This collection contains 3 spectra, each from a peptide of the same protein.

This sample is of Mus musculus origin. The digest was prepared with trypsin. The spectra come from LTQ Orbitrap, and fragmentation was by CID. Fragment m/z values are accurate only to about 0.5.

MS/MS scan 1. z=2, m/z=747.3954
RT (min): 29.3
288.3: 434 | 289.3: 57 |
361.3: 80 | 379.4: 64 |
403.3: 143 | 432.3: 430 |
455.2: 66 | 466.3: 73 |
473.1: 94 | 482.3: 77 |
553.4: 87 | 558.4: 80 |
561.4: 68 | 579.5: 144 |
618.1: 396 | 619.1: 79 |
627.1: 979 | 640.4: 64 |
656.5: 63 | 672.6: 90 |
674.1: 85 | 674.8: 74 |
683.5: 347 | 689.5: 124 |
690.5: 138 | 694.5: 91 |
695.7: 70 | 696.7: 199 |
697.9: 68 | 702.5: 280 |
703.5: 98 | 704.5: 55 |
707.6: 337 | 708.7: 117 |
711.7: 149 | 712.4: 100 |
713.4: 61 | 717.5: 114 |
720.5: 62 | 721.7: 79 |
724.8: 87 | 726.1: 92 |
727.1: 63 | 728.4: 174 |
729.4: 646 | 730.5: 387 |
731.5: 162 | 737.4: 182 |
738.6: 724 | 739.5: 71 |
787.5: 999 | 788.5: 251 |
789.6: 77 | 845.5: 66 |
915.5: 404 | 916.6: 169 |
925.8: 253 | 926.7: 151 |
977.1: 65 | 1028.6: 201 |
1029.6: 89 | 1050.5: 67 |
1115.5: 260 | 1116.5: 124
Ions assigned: y(3) = 482.3; y(4) = 553.4; y(6) = 787.5; y(7) = 915.5; y(8) = 1028.6; y(9) = 1115.5; y(9)²⁺ = 558.4; y(10)²⁺ = 627.1; y(11)²⁺ = 683.5; b(3) = 379.4; b(4) = 466.3; b(5) = 579.5; b(6) = 707.6; b(3)-H2O = 361.3; b(5)-H2O = 561.4; b(6)-H2O = 689.5; y(5) or b(6)-NH3 = 690.5; precursor-H2O²⁺ = 738.6; b(6) 13C = 708.7; y(6) 13C = 788.5; y(7) 13C = 916.6; y(8) 13C = 1029.6; y(9) 13C = 1116.5
Peptide candidates:
#1 KLHSLQPHAC[+57.0215]FR	very high, 99%

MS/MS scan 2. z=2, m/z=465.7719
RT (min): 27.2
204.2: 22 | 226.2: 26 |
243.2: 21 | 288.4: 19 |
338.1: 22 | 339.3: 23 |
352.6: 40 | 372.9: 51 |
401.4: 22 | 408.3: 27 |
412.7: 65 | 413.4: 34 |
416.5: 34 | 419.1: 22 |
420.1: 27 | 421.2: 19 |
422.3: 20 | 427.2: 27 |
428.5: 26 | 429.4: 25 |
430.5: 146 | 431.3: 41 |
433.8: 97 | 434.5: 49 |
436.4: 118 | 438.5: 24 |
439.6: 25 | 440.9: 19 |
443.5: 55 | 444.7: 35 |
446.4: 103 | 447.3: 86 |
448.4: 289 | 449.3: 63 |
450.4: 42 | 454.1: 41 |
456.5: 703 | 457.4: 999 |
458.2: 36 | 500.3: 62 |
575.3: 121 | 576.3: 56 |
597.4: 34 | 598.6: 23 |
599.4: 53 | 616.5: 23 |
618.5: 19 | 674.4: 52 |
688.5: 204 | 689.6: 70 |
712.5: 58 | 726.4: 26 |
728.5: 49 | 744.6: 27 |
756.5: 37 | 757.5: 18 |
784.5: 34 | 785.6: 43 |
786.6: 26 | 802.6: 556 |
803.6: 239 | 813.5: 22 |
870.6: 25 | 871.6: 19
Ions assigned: y(4) = 446.4; y(5) = 575.3; y(6) = 688.5; y(7) = 802.6; b(2) = 243.2; b(7) = 756.5; y(7)-H2O = 784.5; b(2)-NH3 = 226.2; b(3)-NH3 = 339.3; precursor-H2O²⁺ = 456.5; y(5) 13C = 576.3; y(6) 13C = 689.6; b(7) 13C = 757.5; y(7) 13C = 803.6
Peptide candidates:
#1 KNLESALR	very high, 99%

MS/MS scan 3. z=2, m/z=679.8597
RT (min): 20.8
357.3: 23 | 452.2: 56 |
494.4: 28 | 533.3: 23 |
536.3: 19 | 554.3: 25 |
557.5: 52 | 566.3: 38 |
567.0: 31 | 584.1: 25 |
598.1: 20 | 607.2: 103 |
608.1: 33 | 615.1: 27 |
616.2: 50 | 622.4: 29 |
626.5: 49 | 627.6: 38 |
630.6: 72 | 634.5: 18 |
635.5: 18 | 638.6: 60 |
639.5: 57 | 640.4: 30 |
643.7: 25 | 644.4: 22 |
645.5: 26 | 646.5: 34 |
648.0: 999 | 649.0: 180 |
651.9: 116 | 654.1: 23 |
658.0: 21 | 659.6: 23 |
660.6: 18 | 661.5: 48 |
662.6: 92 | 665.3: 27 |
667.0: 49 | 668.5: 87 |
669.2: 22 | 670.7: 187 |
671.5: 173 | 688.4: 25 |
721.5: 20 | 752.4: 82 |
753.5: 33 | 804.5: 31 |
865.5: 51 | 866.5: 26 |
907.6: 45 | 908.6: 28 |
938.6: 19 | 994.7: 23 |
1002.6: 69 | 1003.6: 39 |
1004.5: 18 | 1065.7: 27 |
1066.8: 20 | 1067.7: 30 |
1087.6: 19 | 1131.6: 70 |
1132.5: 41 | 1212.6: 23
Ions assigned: y(4) = 452.2; y(7) = 752.4; y(8) = 865.5; y(9) = 1002.6; y(10) = 1131.6; y(10)²⁺ = 566.3; b(3) = 357.3; b(4) = 494.4; b(6) = 721.5; b(8) = 907.6; b(9) = 994.7; b(10) = 1065.7; b(11) = 1212.6; b(11)²⁺ = 607.2; y(5)-H2O = 533.3; precursor-H2O²⁺ = 670.7; y(7) 13C = 753.5; y(8) 13C = 866.5; b(8) 13C = 908.6; y(9) 13C = 1003.6; b(10) 13C = 1066.8; y(10) 13C = 1132.5
Peptide candidates:
#1 VKEHINSVSAM[+15.9949]K	very high, 99%

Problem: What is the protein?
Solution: Cytoplasmic dynein 1 heavy chain 1 (Dync1h1, Q9JHU4).